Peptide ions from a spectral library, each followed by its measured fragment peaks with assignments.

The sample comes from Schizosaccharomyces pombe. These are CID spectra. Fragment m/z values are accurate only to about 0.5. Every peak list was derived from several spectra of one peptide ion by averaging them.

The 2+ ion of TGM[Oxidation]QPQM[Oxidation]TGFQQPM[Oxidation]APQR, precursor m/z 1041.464
400.40 Th, 1683 [y(3)]
471.30 Th, 874 [y(4)]
651.30 Th, 2781
652.30 Th, 1285
715.40 Th, 7681 [y(6)]
716.40 Th, 2134 [y(6) isotope]
793.00 Th, 1503
806.50 Th, 1195 [b(7)]
825.10 Th, 5239 [y(14)^2]
843.30 Th, 2749 [y(7)]
844.40 Th, 870 [y(7) isotope]
953.90 Th, 865
954.50 Th, 950 [y(8)-17]
962.80 Th, 963 [y(16)^2]
968.60 Th, 1059
971.60 Th, 1497 [y(8)]
977.40 Th, 1437
1000.70 Th, 3279
1001.50 Th, 2264
1009.70 Th, 10000
1010.10 Th, 7500
1023.40 Th, 1528
1024.70 Th, 962
1111.50 Th, 1221 [b(10)]
1175.60 Th, 3201 [y(10)]
1176.60 Th, 1197 [y(10) isotope]
1239.50 Th, 994 [b(11)]
1276.50 Th, 1339 [y(11)]
1277.80 Th, 819
1303.60 Th, 1125
1332.40 Th, 821
1349.60 Th, 1844 [b(12)-18]
1350.50 Th, 1165
1367.50 Th, 3477 [b(12)]
1368.60 Th, 1830 [b(12) isotope]
1618.70 Th, 961
1648.70 Th, 2759 [y(14)]
1649.70 Th, 1489 [y(14) isotope]
1682.60 Th, 1404 [b(15)]
1908.80 Th, 968
Probability: 99%

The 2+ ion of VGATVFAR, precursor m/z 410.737
157.00 Th, 693
175.10 Th, 667 [y(1)]
228.10 Th, 577
246.30 Th, 538
297.30 Th, 786 [y(5)^2]
311.10 Th, 1012 [b(4)-18]
318.40 Th, 505
323.80 Th, 793
329.10 Th, 696 [b(4)]
332.30 Th, 1874
352.40 Th, 683
357.70 Th, 579
365.20 Th, 701
369.30 Th, 920
375.20 Th, 908 [y(3)-18]
379.80 Th, 633
381.50 Th, 548
382.40 Th, 561
384.30 Th, 692
387.50 Th, 606
392.00 Th, 2358
393.20 Th, 4729 [y(3)]
394.30 Th, 538 [y(3) isotope]
398.20 Th, 664
401.80 Th, 10000 [parent-18^2]
402.70 Th, 1608
404.00 Th, 791
428.20 Th, 792 [b(5)]
492.30 Th, 2622 [y(4)]
493.30 Th, 501 [y(4) isotope]
495.20 Th, 1141
514.50 Th, 1426
515.40 Th, 692
563.30 Th, 995
593.30 Th, 2321 [y(5)]
594.40 Th, 536 [y(5) isotope]
664.40 Th, 2013 [y(6)]
665.40 Th, 578 [y(6) isotope]
703.40 Th, 1012 [y(7)-18]
721.50 Th, 1483 [y(7)]
Probability: 99%